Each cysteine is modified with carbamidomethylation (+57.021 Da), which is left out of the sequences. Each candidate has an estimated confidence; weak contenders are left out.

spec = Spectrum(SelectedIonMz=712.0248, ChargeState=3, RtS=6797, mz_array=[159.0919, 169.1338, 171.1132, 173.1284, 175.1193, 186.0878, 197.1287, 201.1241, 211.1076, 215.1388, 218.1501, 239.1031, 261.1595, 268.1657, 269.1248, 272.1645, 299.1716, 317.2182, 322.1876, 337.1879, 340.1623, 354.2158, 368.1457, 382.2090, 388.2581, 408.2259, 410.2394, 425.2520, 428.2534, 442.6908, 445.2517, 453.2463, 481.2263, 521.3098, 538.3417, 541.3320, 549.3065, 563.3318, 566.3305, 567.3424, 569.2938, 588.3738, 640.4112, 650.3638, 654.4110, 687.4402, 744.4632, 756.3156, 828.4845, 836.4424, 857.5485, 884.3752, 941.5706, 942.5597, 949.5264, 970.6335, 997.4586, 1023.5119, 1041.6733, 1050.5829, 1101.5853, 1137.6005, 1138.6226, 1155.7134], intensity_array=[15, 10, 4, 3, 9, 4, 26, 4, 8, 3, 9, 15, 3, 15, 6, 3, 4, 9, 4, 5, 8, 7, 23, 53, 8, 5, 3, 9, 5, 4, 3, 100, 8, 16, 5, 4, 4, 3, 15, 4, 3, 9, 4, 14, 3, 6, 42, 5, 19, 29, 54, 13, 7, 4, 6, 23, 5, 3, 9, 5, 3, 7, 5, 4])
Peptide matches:
* SLHDSSEQLSTIWSQLFR - 99%
Modified residues: none | Theoretical neutral mass: 2133.0491 Da | Error: +1.6 ppm | Explained intensity: 17% | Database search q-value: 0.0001 | Source protein: Proteasome-associated protein ECM29-like protein (A0A8R2R823) | Residues: 1245-1262
Ions assigned: 159.0919: immonium W, 173.1284: a2, 175.1193: y1, 201.1241: b2, 322.1876: y2, 442.6908: b8^2, 563.3318: y4, 650.3638: y5, 756.3156: b7, 836.4424: y6, 884.3752: b8, 949.5264: y7, 997.4586: b9, 1050.5829: y8, 1137.6005: y9

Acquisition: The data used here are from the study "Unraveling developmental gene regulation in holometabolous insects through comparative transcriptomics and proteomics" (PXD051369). The sample was prepared from Bombyx mori. Conditions of this sample: material: whole animal; time: egg, freshly laid (white); stage: egg. Proteins were cut into peptides with trypsin. These are HCD spectra acquired on Orbitrap Exploris 480.